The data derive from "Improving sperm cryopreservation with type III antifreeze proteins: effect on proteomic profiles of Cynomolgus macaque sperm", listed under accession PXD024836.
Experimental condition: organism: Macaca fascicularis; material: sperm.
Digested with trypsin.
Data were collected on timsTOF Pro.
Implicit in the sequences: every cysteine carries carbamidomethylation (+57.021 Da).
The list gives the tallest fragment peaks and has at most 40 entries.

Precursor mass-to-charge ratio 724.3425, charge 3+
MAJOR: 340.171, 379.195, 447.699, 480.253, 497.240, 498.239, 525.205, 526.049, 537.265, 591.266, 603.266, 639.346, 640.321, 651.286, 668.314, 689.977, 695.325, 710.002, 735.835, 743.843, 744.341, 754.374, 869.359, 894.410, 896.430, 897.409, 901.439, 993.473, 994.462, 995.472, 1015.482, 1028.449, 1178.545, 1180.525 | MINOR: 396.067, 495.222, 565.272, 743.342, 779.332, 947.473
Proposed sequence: TLHQGMPEVYNFDFITMK, probability 99%
Molecular formula: C99H147N23O28S2
Precursor error: -7.9 ppm
Bond coverage: 9 of 17
Precursor neutral mass: 2170.006 Da
Residues whose order the peaks leave open: T1-Q4, G5-M6, P7-E8, F14-I15, T16-K18
Marked peaks:
379.20: y3+
480.25: b4+
497.24: b9++
639.35: y5+
640.32: a6+
651.29: b6-NH3+
668.31: b6+
743.84: y12-NH3++
744.34: y12-NH3++ isotope
754.37: y6+
894.41: b8+
901.44: y7+
993.47: b9+
1015.48: y8+
1178.55: y9+